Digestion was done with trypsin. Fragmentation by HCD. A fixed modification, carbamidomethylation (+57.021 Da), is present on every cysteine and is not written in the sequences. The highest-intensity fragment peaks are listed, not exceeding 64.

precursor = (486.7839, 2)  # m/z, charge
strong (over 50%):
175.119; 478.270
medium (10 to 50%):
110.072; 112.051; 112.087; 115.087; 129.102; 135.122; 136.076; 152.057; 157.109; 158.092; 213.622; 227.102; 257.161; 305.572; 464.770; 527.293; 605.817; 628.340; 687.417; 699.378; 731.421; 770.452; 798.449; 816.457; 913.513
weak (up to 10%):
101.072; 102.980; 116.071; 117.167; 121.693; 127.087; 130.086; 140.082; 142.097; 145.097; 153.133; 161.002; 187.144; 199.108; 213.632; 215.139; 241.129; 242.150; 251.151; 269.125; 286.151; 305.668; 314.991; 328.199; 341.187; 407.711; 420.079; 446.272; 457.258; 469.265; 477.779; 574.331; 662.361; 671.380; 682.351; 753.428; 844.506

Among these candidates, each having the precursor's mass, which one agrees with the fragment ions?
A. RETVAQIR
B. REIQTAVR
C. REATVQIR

(B)
Ion types: b and y; matched: 5 for A, 10 for B and 5 for C.

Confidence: firm, 99%
Marked peaks:
y1	175.12
parent-NH3++	478.27
b6	699.38
b7	798.45
y7	816.46
y6	687.42
a7	770.45
y1-H2O	157.11
y1-NH3	158.09
y2-NH3	257.16
R-NH3 immonium	112.09
b5	628.34
b4	527.29
y5	574.33
b6-NH3	682.35
b5-H2O++	305.67
parent-H2O++	477.78
y4	446.27
y3-NH3	328.20
int(IQ)	242.15
b2-NH3	269.13
a6	671.38
b2	286.15
b6-H2O++	341.19
Q immonium	101.07